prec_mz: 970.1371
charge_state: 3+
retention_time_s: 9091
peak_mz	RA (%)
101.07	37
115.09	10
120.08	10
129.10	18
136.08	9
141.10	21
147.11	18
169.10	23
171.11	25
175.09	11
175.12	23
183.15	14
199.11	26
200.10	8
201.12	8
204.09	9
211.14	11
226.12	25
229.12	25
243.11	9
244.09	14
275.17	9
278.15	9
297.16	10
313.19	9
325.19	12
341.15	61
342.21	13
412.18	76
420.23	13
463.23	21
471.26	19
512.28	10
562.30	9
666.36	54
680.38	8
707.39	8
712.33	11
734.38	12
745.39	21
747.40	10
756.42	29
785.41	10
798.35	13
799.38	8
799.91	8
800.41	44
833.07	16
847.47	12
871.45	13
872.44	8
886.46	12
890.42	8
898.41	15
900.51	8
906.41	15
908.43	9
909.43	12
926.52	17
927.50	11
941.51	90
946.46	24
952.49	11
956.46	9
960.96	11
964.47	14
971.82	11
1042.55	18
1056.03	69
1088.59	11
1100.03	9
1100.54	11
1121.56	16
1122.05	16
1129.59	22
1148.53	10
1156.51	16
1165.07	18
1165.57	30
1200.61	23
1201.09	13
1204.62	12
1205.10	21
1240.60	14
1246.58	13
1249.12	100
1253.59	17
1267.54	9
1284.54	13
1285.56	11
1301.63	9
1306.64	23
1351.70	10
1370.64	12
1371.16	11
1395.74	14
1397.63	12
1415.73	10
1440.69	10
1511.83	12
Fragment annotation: y1 (147.11); y3 (275.17); y5 (463.23); y6 (562.30); y8 (734.38); y9 (847.47); y18++ (927.50); y20++ (1056.03); y21++ (1121.56); y22++ (1165.07); y24++ (1249.12); y25++ (1306.64); y26++ (1370.64); y27+++ (946.46); b2 (169.10); b3 (297.16); b4 (412.18); b8 (798.35); y1-H2O (129.10); y2-NH3 (201.12); y11-H2O (1129.59); y24-NH3++ (1240.60); a2 (141.10); precursor-NH3+++ (964.47); PQD internal (341.15); imm(Q) (101.07); imm(Y) (136.08); y22++ M+1 (1165.57)
Peptide candidates:
- APQDPASMPC(+57.02)TRPPSAPHYLTAVGMGAK	0.90
Modified residues: carbamidomethylation on C10
Chemical formula: C125H198N36O38S3
Theoretical neutral mass: 2907.3830 Da
Share of listed intensity explained: 39%
Precursor neutral mass: 2907.389 Da
Order taken from the database: P5-A6, P9-C10, T11-Y19, T21-A22, G24-M25, G26-A27

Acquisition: Material from Homo sapiens was analysed. Conditions of this sample: material: cell line; strain: KURAMOCHI. The proteins underwent trypsin digestion. Fragment ions were generated by HCD.